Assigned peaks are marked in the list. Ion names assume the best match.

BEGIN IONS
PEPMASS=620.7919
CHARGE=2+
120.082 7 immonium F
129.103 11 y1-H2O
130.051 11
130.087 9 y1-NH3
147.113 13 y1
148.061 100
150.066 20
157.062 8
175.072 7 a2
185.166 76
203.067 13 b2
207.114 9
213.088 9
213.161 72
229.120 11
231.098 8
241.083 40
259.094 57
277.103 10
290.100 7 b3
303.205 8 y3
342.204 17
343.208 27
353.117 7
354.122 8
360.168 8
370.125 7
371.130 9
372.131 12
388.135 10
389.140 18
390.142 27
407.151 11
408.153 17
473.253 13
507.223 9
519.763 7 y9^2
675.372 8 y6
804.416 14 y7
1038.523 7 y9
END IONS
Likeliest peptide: SDSFEEKDGVK
Chance of being right: 90%
Calculated mass: 1239.5619 Da
Mass error: +5.9 ppm
Share of listed intensity explained: 15%
Measured neutral mass: 1239.569 Da
Order not shown by the fragments: S1-D2, E6-D8, G9-V10

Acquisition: The sample was taken from Arabidopsis thaliana. Conditions of this sample: strain: Col-0; genotype: wild type; material: seedlings (cotyledons); treatment: lincomycin; time: 6 days after sowing; extract: soluble protein fraction. Digestion of the proteins employed trypsin. The instrument in this experiment was Q Exactive.